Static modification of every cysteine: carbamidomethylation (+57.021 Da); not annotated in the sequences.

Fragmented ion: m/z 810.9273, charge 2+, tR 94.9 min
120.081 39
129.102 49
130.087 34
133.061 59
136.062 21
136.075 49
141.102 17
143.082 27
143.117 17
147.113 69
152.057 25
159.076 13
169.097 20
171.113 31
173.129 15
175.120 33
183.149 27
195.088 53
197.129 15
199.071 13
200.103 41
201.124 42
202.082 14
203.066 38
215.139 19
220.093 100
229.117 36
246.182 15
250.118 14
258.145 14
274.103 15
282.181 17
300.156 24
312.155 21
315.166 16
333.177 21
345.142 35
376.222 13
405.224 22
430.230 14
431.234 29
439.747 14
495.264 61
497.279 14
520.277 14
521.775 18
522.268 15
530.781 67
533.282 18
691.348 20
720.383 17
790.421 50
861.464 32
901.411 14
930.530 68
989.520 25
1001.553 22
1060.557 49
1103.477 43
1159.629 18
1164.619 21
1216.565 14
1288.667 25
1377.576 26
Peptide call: GHPIGATGVAQAVELSN
Conf.: 0.90
Alternatives: nothing close
Elemental formula: C69H113N21O24
Backbone bonds with an ion: 12 of 16
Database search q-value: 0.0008
Protein match: Non-specific lipid-transfer protein-like 2 (daf-22, G5EDP2)
Location: 351-367
Species: Caenorhabditis elegans
Measured neutral mass: 1619.840 Da
Specificity: one end was not made by the enzyme
Fragment matches:
m/z 220.09: y2
m/z 530.78: b12(2+)
m/z 495.26: b11(2+)
m/z 133.06: y1
m/z 195.09: b2
m/z 790.42: b9
m/z 1060.56: b12
m/z 201.12: int. LS
m/z 200.10: int. AQ
m/z 203.07: y2-NH3
m/z 229.12: int. VE
m/z 861.46: b10
m/z 171.11: int. IG
m/z 431.23: b10(2+)
m/z 989.52: b11
m/z 1288.67: b14
m/z 300.16: int. AVE
m/z 405.22: b4
m/z 333.18: y3
m/z 691.35: b8
m/z 521.78: b12-H2O(2+)
m/z 1159.63: b13
m/z 533.28: b6
m/z 143.12: int. IG-CO
m/z 315.17: y3-H2O
m/z 522.27: b12-NH3(2+)
m/z 173.13: int. LS-CO
m/z 258.15: int. TGV
m/z 202.08: y2-H2O
m/z 159.08: int. TG

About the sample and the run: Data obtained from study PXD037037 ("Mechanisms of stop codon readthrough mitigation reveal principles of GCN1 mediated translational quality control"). The study covers Caenorhabditis elegans and Homo sapiens. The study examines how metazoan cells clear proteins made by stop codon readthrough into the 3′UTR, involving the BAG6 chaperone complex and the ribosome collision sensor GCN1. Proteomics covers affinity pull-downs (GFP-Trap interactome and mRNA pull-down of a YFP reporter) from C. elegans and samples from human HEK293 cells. Protein cleavage by trypsin. Run on Q Exactive HF, fragmented with HCD.